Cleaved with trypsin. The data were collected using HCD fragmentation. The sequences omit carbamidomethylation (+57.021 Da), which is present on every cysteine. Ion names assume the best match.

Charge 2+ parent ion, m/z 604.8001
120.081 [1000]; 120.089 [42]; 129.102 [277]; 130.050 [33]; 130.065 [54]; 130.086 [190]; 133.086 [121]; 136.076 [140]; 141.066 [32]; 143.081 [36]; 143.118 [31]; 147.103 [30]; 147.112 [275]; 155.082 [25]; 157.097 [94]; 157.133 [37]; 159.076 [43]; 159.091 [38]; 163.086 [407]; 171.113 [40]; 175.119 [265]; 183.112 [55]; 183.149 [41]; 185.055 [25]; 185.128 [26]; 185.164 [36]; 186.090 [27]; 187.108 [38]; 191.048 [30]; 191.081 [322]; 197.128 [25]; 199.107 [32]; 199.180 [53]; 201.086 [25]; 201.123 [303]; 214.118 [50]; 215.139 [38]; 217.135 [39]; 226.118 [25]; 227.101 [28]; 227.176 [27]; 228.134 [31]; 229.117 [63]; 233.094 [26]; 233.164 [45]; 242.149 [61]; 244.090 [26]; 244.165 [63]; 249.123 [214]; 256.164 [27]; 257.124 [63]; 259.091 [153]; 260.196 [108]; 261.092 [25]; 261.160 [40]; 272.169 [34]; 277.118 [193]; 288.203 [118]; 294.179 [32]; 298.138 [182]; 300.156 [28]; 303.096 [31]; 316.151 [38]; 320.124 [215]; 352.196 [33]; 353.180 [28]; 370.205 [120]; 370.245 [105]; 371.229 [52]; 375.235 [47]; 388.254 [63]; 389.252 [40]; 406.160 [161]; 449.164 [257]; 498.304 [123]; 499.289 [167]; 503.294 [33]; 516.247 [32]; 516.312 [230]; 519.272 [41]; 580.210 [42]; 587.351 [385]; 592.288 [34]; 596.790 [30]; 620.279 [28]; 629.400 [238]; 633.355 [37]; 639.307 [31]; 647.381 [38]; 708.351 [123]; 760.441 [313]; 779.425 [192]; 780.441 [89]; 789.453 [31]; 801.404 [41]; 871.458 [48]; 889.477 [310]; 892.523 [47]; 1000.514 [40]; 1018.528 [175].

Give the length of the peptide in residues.
It contains 9 residues.

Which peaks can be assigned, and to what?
[(120.081, "imm F"), (129.102, "y1-H2O"), (130.086, "y1-NH3"), (147.112, "y1"), (163.086, "a1"), (191.081, "b1"), (233.094, "int. EM-CO"), (242.149, "int. IQ"), (257.124, "int. QQ"), (259.091, "int. EE"), (260.196, "y2"), (261.092, "int. EM"), (320.124, "b2"), (370.205, "int. IQQ"), (370.245, "y3-H2O"), (371.229, "y3-NH3"), (388.254, "y3"), (449.164, "b3"), (498.304, "y4-H2O"), (499.289, "y4-NH3"), (516.312, "y4"), (580.210, "b4"), (629.400, "y5"), (760.441, "y6"), (871.458, "y7-H2O"), (889.477, "y7"), (1000.514, "y8-H2O"), (1018.528, "y8")]

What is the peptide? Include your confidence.
[Carbamyl]-FEEMIQQIK (near certain)

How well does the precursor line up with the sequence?
Calculated m/z: 604.8026; error: -4.2 ppm.

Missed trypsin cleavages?
It has none.